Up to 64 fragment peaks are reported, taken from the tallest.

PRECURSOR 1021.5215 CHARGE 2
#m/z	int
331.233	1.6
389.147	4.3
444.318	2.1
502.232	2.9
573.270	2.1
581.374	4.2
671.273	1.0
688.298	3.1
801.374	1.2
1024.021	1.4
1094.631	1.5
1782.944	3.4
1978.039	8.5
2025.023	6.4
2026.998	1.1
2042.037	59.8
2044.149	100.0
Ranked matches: {"C(+57.02)VELADLM(+15.99)TQNAVHLAIK": "90%"}
Modifications: carbamidomethylation on C1 and oxidation on M8
Theoretical neutral mass: 2041.0336 Da
Precursor error: -2.5 ppm
Matched intensity: 42%
Bond coverage: 10 of 17
From protein: WD repeat and HMG-box DNA-binding protein 1 (Wdhd1, P59328)
Residues: 774-791
Measured neutral mass: 2041.028 Da
Order not fixed by the main ion series: C1-V2, T9-V13, A16-K18
Ions assigned: y3 = 331.233, y4 = 444.318, y5 = 581.374, y10 = 1094.631, y16 = 1782.944, b3 = 389.147, b4 = 502.232, b5 = 573.270, b6 = 688.298, b7 = 801.374, p = 2042.037

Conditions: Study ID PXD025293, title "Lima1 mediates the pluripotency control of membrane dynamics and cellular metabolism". The sample material stems from Mus musculus. Sample conditions: treatment: proximity-dependent biotinylation of Lima1 interactors; extract: anti-biotin antibody enrichment of biotinylated peptides. Peptides were produced with trypsin as the protease. Instrument | timsTOF Pro. Processing: isotope clusters collapsed and converted to charge 1; other peaks left as measured.